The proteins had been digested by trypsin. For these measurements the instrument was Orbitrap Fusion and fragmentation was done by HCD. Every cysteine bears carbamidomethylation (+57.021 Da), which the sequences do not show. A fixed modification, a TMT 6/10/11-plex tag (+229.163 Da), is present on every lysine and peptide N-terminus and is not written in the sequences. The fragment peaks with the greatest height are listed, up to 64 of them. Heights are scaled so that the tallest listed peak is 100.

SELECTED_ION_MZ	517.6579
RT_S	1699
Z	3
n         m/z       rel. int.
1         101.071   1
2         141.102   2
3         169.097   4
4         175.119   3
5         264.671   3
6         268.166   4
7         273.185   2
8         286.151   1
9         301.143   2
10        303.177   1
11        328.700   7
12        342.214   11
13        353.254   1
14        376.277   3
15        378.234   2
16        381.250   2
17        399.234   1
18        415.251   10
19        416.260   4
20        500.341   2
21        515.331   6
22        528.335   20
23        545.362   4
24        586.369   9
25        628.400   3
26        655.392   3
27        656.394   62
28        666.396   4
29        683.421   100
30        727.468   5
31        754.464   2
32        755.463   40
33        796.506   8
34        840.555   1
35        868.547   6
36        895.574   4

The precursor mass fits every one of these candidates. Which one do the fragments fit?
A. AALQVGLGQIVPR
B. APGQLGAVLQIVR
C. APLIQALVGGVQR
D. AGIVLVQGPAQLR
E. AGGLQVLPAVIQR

Answer E: AGGLQVLPAVIQR. Matched fragment ions of the b and y series: 1 for A, 3 for B, 2 for C, 2 for D and 14 for E.

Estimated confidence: 99%
Peaks accounted for: 101.071: imm Q, 141.102: int(PA-CO), 169.097: int(PA), 175.119: y(1), 268.166: int(PAV), 286.151: y(2)-NH3, 303.177: y(2), 342.214: y(6)^2, 381.250: int(VLPA), 399.234: y(3)-NH3, 415.251: b(3), 416.260: y(3), 500.341: a(4), 515.331: y(4), 528.335: b(4), 586.369: y(5), 628.400: a(5), 656.394: b(5), 666.396: y(6)-NH3, 683.421: y(6), 727.468: a(6), 755.463: b(6), 796.506: y(7), 840.555: a(7), 868.547: b(7), 895.574: y(8)